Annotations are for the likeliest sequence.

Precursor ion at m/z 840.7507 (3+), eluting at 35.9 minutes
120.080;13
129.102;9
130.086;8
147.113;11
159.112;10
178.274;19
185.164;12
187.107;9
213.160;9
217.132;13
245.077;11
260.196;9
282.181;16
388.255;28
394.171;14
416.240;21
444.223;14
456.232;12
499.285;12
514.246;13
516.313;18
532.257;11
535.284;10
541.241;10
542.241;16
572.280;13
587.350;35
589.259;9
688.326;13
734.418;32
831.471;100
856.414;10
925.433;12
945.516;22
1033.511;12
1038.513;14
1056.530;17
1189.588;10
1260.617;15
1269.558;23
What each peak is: no assignments
Interpretation: none found

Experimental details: The sample analysed here came from Homo sapiens. The study asks how leader and follower cell subpopulations, isolated from a collectively invading cancer cell population by image-guided selection (SaGA), communicate during cooperative invasion. Conditioned media from the two subpopulations were compared by label-free proteomics to define differences in their secreted proteins. The protease used was trypsin. These are HCD spectra acquired on Thermo Orbitrap Fusion Lumos Tribrid.